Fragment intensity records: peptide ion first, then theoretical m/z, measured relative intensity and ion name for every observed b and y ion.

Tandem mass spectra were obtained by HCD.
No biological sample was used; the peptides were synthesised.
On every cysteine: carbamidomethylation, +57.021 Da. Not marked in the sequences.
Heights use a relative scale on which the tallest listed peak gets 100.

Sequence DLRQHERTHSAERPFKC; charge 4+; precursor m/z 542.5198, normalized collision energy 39
179.048: 100 = y1;
229.118: 3 = b2;
276.136: 2 = y4^2;
307.143: 8 = y2;
325.672: 2 = b5^2;
354.187: 2 = y5^2;
377.850: 1 = y9^3;
385.219: 5 = b3;
390.193: 2 = b6^2;
391.867: 4 = b9^3;
420.878: 5 = b10^3;
444.557: 1 = b11^3;
454.212: 2 = y3;
463.567: 2 = y11^3;
468.244: 7 = b7^2;
487.571: 1 = b12^3;
497.742: 2 = y8^2;
506.581: 1 = y12^3;
513.278: 3 = b4;
518.768: 4 = b8^2;
539.605: 8 = b13^3;
551.265: 7 = y4;
552.267: 6 = y13^3;
566.272: 5 = y9^2;
571.956: 2 = b14^3;
587.297: 10 = b9^2;
594.953: 1 = y14^3;
616.796: 2 = y10^2;
620.979: 12 = b15^3;
630.813: 1 = b10^2;
646.987: 1 = y15^3;
650.337: 4 = b5;
663.677: 38 = b16^3;
666.332: 3 = b11^2;
707.366: 2 = y5;
730.853: 8 = b12^2;
759.368: 1 = y12^2;
779.379: 4 = b6;
836.408: 2 = y6;
907.445: 2 = y7;
994.477: 3 = y8

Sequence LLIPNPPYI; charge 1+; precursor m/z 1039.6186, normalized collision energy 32
227.175: 5 = b2;
295.165: 3 = y2;
340.259: 1 = b3;
392.218: 9 = y3;
489.271: 100 = y4;
603.314: 1 = y5;
700.366: 6 = y6;
813.451: 1 = y7

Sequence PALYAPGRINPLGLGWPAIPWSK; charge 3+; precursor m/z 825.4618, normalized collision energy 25
147.113: 2 = y1;
169.097: 57 = b2;
234.145: 6 = y2;
282.181: 53 = b3;
399.729: 20 = y7^2;
420.224: 3 = y3;
445.245: 24 = b4;
470.274: 1 = b9^2;
492.769: 7 = y8^2;
516.282: 43 = b5;
517.277: 100 = y4;
527.296: 15 = b10^2;
575.822: 13 = b11^2;
613.334: 2 = b6;
630.361: 4 = y5;
632.364: 16 = b12^2;
660.875: 23 = b13^2;
670.356: 2 = b7;
701.398: 3 = y6;
711.401: 7 = y13^2;
717.417: 21 = b14^2;
745.928: 38 = b15^2;
798.451: 87 = y7;
824.964: 24 = y15^2;
826.457: 69 = b8;
838.967: 31 = b16^2;
887.494: 2 = b17^2;
923.012: 8 = b18^2;
931.525: 2 = y17^2;
979.554: 14 = b19^2;
980.052: 91 = y18^2;
984.530: 10 = y8;
1015.570: 44 = y19^2;
1041.552: 25 = y9;
1053.584: 11 = b10;
1097.102: 39 = y20^2;
1153.644: 27 = y21^2;
1154.636: 32 = y10;
1189.163: 11 = y22^2;
1211.657: 17 = y11;
1263.721: 3 = b12;
1320.742: 4 = b13;
1421.794: 3 = y13;
1433.826: 3 = b14;
1490.848: 7 = b15;
1676.927: 4 = b16

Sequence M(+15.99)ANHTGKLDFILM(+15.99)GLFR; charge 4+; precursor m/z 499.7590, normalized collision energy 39
175.119: 45 = y1;
219.080: 5 = b2;
322.187: 29 = y2;
333.123: 4 = b3;
378.677: 6 = b7^2;
435.271: 7 = y3;
492.293: 100 = y4;
492.732: 18 = b9^2;
566.266: 16 = b10^2;
571.229: 5 = b5;
622.808: 8 = b11^2;
628.251: 6 = b6;
639.328: 42 = y5;
752.412: 10 = y6;
756.346: 8 = b7;
869.430: 4 = b8

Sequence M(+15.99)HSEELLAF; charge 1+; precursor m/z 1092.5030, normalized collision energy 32
285.102: 86 = b2;
372.134: 28 = b3;
501.176: 25 = b4;
630.219: 85 = b5;
743.303: 100 = b6;
856.387: 44 = b7;
927.424: 29 = b8;
945.468: 7 = y8

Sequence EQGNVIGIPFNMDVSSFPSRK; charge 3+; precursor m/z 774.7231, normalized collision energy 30
147.113: 2 = y1;
258.108: 5 = b2;
303.214: 1 = y2;
315.130: 1 = b3;
390.246: 1 = y3;
429.173: 1 = b4;
487.299: 17 = y4;
528.241: 4 = b5;
634.367: 5 = y5;
641.325: 1 = b6;
698.347: 1 = b7;
707.843: 2 = y12^2;
721.399: 6 = y6;
756.369: 100 = y13^2;
808.431: 20 = y7;
811.431: 2 = b8;
812.911: 7 = y14^2;
841.422: 18 = y15^2;
897.964: 15 = y16^2;
907.500: 14 = y8;
908.484: 6 = b9;
947.498: 2 = y17^2;
1004.520: 2 = y18^2;
1022.527: 12 = y9;
1033.030: 4 = y19^2;
1153.567: 6 = y10;
1267.610: 10 = y11;
1414.678: 4 = y12;
1511.731: 18 = y13

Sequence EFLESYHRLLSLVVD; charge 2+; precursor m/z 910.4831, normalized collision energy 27
390.202: 6 = b3;
588.296: 7 = b9^2;
644.838: 18 = b10^2;
688.354: 43 = b11^2;
744.896: 62 = b12^2;
772.428: 10 = y13^2;
794.430: 100 = b13^2;
843.964: 33 = b14^2;
1288.668: 12 = b10;
1301.721: 9 = y11

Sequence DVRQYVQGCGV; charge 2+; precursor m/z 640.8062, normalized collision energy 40
118.086: 29 = y1;
175.108: 50 = y2;
215.103: 12 = b2;
331.666: 7 = b5^2;
335.138: 31 = y3;
371.204: 63 = b3;
381.201: 3 = b6^2;
392.160: 5 = y4;
473.741: 3 = b8^2;
499.262: 41 = b4;
520.218: 3 = y5;
662.326: 100 = b5;
761.394: 69 = b6;
889.453: 34 = b7;
946.474: 23 = b8;
1066.510: 4 = y9;
1106.505: 4 = b9;
1163.526: 3 = b10

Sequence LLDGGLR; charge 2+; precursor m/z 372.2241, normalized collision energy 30
175.119: 50 = y1;
227.175: 19 = b2;
288.203: 19 = y2;
402.246: 29 = y4;
517.273: 100 = y5;
630.357: 35 = y6

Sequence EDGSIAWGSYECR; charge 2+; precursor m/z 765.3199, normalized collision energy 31
175.119: 17 = y1;
245.077: 7 = b2;
302.098: 6 = b3;
335.150: 16 = y2;
389.130: 10 = b4;
627.255: 7 = y4;
714.288: 10 = y5;
771.309: 79 = y6;
957.388: 93 = y7;
1028.425: 100 = y8;
1141.510: 17 = y9

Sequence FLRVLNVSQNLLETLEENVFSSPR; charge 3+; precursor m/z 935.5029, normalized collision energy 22
261.160: 1 = b2;
272.172: 1 = y2;
359.204: 2 = y3;
446.236: 1 = y4;
586.333: 1 = b10^2;
593.304: 2 = y5;
642.875: 1 = b11^2;
692.373: 1 = y6;
699.417: 1 = b12^2;
763.938: 1 = b13^2;
806.416: 2 = y7;
814.462: 1 = b14^2;
842.525: 1 = b7;
871.004: 1 = b15^2;
935.525: 100 = b16^2;
1057.068: 1 = b18^2;
1064.501: 2 = y9;
1106.602: 1 = b19^2;
1223.652: 1 = b21^2;
1278.632: 1 = y11;
1407.675: 1 = y12;
1520.759: 1 = y13